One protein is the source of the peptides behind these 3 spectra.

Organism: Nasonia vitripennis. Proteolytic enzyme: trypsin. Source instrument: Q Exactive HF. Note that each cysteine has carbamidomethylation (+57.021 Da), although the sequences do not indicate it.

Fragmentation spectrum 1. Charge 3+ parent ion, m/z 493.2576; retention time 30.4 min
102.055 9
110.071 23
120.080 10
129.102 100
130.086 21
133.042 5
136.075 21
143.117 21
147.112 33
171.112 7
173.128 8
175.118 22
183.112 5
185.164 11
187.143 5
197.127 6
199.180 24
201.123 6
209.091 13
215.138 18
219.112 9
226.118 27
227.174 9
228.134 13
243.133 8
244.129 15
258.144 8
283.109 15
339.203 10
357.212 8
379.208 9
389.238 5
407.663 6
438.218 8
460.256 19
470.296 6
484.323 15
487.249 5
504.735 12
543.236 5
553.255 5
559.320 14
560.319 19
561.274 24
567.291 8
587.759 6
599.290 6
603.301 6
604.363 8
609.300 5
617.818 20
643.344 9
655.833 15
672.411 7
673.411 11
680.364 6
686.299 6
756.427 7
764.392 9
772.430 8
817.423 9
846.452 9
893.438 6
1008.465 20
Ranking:
1. DKLLDECSKLEK - almost certain, 99%
Assignments:
129.102,y1-H2O
147.112,y1
226.118,b2-H2O
561.274,y9^2
130.086,y1-NH3
1008.465,y8
617.818,y10^2
244.129,b2
504.735,y8^2
339.203,b3-H2O
764.392,y6
102.055,E immonium
357.212,b3
604.363,y5
258.144,y2-H2O
438.218,y7-H2O^2
893.438,y7
470.296,b4
133.042,C(cam) immonium
487.249,parent-H2O^3
389.238,y3
609.300,y10-NH3^2

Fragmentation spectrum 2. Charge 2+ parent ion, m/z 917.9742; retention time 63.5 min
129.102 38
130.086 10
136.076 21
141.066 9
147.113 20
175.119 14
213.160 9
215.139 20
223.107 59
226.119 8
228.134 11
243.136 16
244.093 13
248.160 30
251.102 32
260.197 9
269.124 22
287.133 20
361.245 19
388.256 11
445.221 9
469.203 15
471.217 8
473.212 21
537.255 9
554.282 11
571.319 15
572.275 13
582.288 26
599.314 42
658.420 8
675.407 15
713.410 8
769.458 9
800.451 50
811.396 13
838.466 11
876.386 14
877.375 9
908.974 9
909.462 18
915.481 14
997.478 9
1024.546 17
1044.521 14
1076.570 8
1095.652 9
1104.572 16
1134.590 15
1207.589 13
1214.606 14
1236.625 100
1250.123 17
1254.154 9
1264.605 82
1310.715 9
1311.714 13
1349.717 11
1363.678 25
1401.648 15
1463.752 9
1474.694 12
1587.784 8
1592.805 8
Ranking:
1. KNENLPDWYSQVITK - almost certain, 99%
Assignments:
1236.625,y10
599.314,b5
129.102,y1-H2O
248.160,y2
582.288,b5-NH3
136.076,Y immonium
147.113,y1
361.245,y3
909.462,parent-NH3^2
1024.546,y8
469.203,b4-NH3
571.319,a5
675.407,y6
811.396,b7
1474.694,b12
1349.717,y11
838.466,y7
130.086,y1-NH3
1463.752,y12
997.478,b8
226.119,b2-NH3
471.217,int(NENL)
1592.805,y13
1587.784,b13
Probable second peptide in the scan: GTQWVGYEDPESVQIK, 2+, precursor 918.44. Ions: y2 260.197, b3 287.133, y3 388.256, b4 473.212, y7 800.451, y8 915.481, y9 1044.521, y10 1207.589, y11 1264.605, y12 1363.678

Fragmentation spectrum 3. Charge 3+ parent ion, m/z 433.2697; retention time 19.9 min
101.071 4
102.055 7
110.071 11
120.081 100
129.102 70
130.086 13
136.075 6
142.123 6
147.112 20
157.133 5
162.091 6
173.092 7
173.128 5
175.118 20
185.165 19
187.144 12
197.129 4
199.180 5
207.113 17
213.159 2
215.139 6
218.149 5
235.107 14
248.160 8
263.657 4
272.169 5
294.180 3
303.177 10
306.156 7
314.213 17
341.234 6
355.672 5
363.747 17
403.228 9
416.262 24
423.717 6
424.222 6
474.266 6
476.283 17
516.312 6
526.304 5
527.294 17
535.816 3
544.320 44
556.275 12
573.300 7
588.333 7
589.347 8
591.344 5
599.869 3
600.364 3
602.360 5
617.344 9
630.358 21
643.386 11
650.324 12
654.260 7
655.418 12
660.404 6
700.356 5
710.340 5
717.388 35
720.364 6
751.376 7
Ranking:
1. VKKGEIVQLQR - almost certain, 99%
Assignments:
544.320,y4
416.262,y3
175.118,y1
527.294,y4-NH3
655.418,b6
643.386,y5
303.177,y2
102.055,E immonium
591.344,y10-NH3^2
101.071,Q immonium
599.869,y10^2
535.816,y9^2

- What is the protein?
  Bifunctional glutamate/proline--tRNA ligase (A0A7M7QFY7).